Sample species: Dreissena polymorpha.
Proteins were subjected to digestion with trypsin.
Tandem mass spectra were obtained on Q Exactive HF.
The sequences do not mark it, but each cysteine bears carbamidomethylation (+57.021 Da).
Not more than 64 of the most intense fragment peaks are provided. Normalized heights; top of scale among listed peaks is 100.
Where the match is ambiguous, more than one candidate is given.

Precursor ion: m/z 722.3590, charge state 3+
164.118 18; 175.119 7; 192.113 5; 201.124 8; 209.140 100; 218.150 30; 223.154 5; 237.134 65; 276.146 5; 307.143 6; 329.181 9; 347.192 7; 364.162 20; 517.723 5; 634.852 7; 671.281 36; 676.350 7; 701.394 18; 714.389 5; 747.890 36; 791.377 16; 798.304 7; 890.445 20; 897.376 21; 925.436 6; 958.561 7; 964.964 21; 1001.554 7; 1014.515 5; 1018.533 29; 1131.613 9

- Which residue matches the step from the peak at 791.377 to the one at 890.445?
  It works out to 99.068, which fits valine (V) (residue mass 99.068).

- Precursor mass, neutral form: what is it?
  The value is 2164.055 Da, the product of (m/z − 1.00728) and 3.

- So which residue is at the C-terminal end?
  Residue: lysine (K).

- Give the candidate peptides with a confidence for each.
  HVTSMDPEHIKVDLTDEAK [confident]

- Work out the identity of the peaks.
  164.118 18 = ?; 175.119 7 = ?; 192.113 5 = ?; 201.124 8 = y(2)-NH3; 209.140 100 = a(2); 218.150 30 = y(2); 223.154 5 = ?; 237.134 65 = b(2); 276.146 5 = ?; 307.143 6 = ?; 329.181 9 = y(3)-H2O; 347.192 7 = y(3); 364.162 20 = PEH internal; 517.723 5 = b(9)++; 634.852 7 = ?; 671.281 36 = b(6); 676.350 7 = y(6); 701.394 18 = ?; 714.389 5 = ?; 747.890 36 = y(13)++; 791.377 16 = y(7); 798.304 7 = ?; 890.445 20 = y(8); 897.376 21 = b(8); 925.436 6 = ?; 958.561 7 = ?; 964.964 21 = y(17)++; 1001.554 7 = ?; 1014.515 5 = ?; 1018.533 29 = y(9); 1131.613 9 = ?

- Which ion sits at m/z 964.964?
  m/z 964.964 represents y(17)++, namely the last 17 residues (TSMDPEHIKVDLTDEAK), charge 2+.

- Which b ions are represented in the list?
  b2, b6, b8 and b9.